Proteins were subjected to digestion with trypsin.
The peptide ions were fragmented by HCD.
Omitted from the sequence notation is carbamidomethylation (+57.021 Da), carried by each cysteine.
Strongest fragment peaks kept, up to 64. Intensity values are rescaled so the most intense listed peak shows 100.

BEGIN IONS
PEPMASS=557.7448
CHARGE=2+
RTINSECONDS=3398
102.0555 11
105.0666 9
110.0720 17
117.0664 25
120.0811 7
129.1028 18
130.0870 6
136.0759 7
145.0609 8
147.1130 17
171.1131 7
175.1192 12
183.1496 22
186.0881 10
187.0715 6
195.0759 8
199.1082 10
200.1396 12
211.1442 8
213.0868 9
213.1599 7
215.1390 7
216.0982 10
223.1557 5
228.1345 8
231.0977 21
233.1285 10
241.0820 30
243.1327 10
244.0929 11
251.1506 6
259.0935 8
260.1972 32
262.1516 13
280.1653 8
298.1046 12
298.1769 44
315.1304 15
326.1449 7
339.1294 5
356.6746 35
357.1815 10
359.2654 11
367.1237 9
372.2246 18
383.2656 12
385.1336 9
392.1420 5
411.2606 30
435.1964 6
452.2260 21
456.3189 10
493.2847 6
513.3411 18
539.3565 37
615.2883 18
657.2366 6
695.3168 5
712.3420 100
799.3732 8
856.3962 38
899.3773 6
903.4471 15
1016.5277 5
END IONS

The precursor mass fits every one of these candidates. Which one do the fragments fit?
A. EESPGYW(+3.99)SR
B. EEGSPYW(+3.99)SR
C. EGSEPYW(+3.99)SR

Option B, EEGSPYW(+3.99)SR.

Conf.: fairly high, 90%
Peak assignments:
y5 712.34
y7 856.40
y5^2 356.67
b2-H2O 241.08
y3 452.23
a2 231.10
y4 615.29
y2 262.15
b3-H2O 298.10
y1 175.12
a1 102.06
b4-H2O 385.13
b2 259.09
y6 799.37
Imm-Y 136.08
y3-NH3 435.20
y5-NH3 695.32